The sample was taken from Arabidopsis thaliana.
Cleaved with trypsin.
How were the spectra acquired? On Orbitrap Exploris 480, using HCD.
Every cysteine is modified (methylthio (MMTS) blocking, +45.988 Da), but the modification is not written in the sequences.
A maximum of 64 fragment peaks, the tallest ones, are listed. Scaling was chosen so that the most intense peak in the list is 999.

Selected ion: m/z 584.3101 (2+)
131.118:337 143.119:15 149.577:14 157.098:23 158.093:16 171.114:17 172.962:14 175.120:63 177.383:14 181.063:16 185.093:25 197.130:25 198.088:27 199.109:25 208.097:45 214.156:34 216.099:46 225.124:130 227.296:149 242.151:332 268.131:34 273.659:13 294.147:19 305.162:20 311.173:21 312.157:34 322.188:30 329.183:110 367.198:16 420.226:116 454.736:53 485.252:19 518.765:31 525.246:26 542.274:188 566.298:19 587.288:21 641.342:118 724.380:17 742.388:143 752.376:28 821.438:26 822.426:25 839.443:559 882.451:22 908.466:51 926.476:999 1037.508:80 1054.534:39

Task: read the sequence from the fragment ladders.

The neutral mass of the precursor (m/z 584.3101, 2+) is 1166.606 Da.

y-ion series, C-terminus onward, starting at 19.018 (water plus a proton):
y1 175.120: +156.102 = R
y2 322.188: +147.068 = F
y3 485.252: +163.064 = Y
y4 542.274: +57.022 = G
y5 641.342: +99.068 = V
y6 742.388: +101.046 = T
y7 839.443: +97.055 = P
y8 926.476: +87.033 = S
y9 1054.534: +128.058 = Q
Last y -> MH+ (whole peptide): 113.08 = L/I

b ions in order from the N-terminus, measured from a proton (1.007):
b2 242.151: +241.144 = maybe L/I + Q; order not shown
b3 329.183: +87.032 = S

The matching peptide is LQSPTVGYFR; 1166.608 Da is its calculated mass. Caveat: nothing in these steps tells L from I.

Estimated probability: 0.99
Fragment matches:
ion	m/z
internal-VG	157.098
y1-17	158.093
internal-PT-28	171.114
y1	175.120
internal-SP	185.093
internal-QS-18	198.088
internal-PT	199.109
a2	214.156
internal-QS	216.099
b2-17	225.124
b2	242.151
y2-17	305.162
b3-18	311.173
b3-17	312.157
y2	322.188
b3	329.183
y7^2	420.226
y8-18^2	454.736
y3	485.252
y9-18^2	518.765
y4-17	525.246
y4	542.274
y5	641.342
y6-18	724.380
y6	742.388
y7-18	821.438
y7	839.443
y8-18	908.466
y8	926.476
y9-17	1037.508
y9	1054.534